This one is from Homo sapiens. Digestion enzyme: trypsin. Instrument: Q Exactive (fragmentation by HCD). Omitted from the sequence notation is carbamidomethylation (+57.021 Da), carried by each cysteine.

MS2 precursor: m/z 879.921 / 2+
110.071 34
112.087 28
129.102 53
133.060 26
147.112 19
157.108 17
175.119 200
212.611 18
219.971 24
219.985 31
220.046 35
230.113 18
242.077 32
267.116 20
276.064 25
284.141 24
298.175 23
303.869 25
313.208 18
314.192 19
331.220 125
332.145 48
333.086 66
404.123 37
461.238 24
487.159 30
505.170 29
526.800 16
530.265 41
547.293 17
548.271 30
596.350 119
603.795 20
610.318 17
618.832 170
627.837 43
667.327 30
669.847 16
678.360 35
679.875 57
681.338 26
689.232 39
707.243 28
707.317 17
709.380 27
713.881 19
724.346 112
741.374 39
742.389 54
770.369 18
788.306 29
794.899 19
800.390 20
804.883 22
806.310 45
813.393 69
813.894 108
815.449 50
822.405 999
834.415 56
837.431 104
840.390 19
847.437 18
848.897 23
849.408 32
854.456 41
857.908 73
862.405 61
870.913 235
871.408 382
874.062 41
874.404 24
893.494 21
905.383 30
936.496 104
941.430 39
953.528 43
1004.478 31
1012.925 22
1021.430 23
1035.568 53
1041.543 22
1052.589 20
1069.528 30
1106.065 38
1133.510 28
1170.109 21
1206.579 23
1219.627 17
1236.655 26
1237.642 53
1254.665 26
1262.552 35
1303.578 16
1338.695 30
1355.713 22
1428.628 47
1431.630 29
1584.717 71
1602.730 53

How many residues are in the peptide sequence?
Number of residues: 15.

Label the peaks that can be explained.
175.119	y1
331.220	y2
547.293	y4
741.374	y6
854.456	y7
953.528	y8
1052.589	y9
526.800	y9²⁺
1254.665	y10
627.837	y10²⁺
1355.713	y11
678.360	y11²⁺
713.881	y12²⁺
742.389	y13²⁺
822.405	y14²⁺
276.064	b2
333.086	b3
404.123	b4
505.170	b5
707.243	b6
806.310	b7
905.383	b8
1428.628	b13
1584.717	b14
157.108	y1-H2O
313.208	y2-H2O
314.192	y2-NH3
530.265	y4-NH3
667.327	y5-NH3
724.346	y6-NH3
837.431	y7-NH3
936.496	y8-NH3
1035.568	y9-NH3
1236.655	y10-H2O
1237.642	y10-NH3
618.832	y10-H2O²⁺
1338.695	y11-NH3
669.847	y11-NH3²⁺
813.393	y14-H2O²⁺
813.894	y14-NH3²⁺
487.159	b5-H2O
689.232	b6-H2O
788.306	b7-H2O
870.913	parent-H2O²⁺
871.408	parent-NH3²⁺
230.113	int. GAT
110.071	H immonium
112.087	R-NH3 immonium

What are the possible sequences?
DCGATW(ox)VVLGHSERR - fairly high, 90%

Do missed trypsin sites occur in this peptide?
1, located after R14.

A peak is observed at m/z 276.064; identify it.
You are looking at b2 at m/z 276.064, which corresponds to the first 2 residues (DC), charge 1+.

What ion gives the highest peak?
You are looking at y14²⁺ at m/z 822.405, which corresponds to the last 14 residues (CGATWVVLGHSERR), charge 2+.

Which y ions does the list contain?
y1, y2, y4, y6, y7, y8, y9, y10, y11, y12, y13 and y14.